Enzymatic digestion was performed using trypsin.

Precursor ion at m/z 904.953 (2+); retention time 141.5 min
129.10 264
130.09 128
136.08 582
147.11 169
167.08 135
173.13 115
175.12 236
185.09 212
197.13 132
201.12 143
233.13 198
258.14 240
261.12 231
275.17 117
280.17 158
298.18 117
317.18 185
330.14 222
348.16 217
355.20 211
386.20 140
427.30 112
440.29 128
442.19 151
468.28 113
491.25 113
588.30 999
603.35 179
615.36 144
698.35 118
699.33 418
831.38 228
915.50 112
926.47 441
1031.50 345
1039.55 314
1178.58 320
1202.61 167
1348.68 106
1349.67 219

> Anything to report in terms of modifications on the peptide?
Modifications to report: none.

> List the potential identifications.
#1 YPSLGIFSIDQPSEQK (99%)

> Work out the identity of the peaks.
129.10 y1-H2O | 130.09 y1-NH3 | 136.08 imm Y | 147.11 y1 | 167.08 PS-H2O internal | 173.13 SL-CO internal | 185.09 PS internal | 201.12 SL internal | 233.13 a2 | 258.14 y2-NH3 | 261.12 b2 | 275.17 y2 | 280.17 PSL-H2O internal | 298.18 PSL internal | 330.14 b3-H2O | 348.16 b3 | 355.20 PSLG internal | 386.20 y3-H2O | 442.19 QPSE internal | 468.28 PSLGI internal | 491.25 y4 | 588.30 y5 | 698.35 y6-H2O | 699.33 y6-NH3 | 831.38 y7 | 1031.50 y9 | 1178.58 y10 | 1348.68 y12